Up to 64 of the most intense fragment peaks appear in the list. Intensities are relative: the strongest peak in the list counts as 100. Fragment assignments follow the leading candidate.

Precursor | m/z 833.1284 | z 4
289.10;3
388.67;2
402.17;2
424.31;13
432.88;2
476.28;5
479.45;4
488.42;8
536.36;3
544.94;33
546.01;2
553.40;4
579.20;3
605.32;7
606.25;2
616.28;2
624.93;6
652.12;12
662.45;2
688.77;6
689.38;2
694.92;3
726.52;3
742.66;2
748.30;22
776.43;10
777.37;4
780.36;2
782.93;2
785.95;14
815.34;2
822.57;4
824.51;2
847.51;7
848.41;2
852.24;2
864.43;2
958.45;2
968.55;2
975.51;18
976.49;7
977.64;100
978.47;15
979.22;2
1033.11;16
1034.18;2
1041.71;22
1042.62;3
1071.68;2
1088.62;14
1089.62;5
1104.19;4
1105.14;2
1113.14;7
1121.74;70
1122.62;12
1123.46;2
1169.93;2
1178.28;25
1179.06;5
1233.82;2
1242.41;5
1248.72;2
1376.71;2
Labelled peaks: y12^2 = 726.52 | y16^2 = 977.64 | y16^3 = 652.12 | y17^2 +Q = 1041.71 | y18^2 +C[Carbamidomethyl] = 1121.74 | y18^3 = 748.30 | y19^2 +L = 1178.28 | y19^3 = 785.95 | b2 +[TMT6plex]-FV = 476.28 | b3 +E = 605.32 | b4 +G = 662.45 | b5 +N = 776.43 | b6 +A = 847.51 | b6^2 = 424.31 | b7 +Q = 975.51 | b7^2 = 488.42 | b8 +L = 1088.62 | b8^2 = 544.94 | b9 +C[Carbamidomethyl] = 1248.72 | b10 +Q = 1376.71 | b3+i = 606.25 | b5+i = 777.37 | b6+i = 848.41 | b7+i = 976.49 | b8+i = 1089.62
Putative peptide: [TMT6plex]-FVEGNAQLC[Carbamidomethyl]QPEYIHIC[Carbamidomethyl]DGSEEEYGR (prob. 99%)
Theoretical neutral mass: 3328.4968 Da
Explained intensity: 74%
Backbone bonds with an ion: 10 of 25
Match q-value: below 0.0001
Taxon: Rattus norvegicus
Neutral mass: 3328.484 Da
Order taken from the database: F1-V2, P11-I14, H15-R26

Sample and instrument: Sample organism: Rattus norvegicus. Recorded for this sample: strain: Han Wistar (RjHan:WI); time: 12 weeks on diet; diet: CDAA and CSAA animals mixed in one TMT plex. Cleavage enzyme: trypsin. Fragment spectra were generated by CID and measured on Orbitrap Fusion Lumos. The fragment scans are low resolution (about ±0.5 m/z).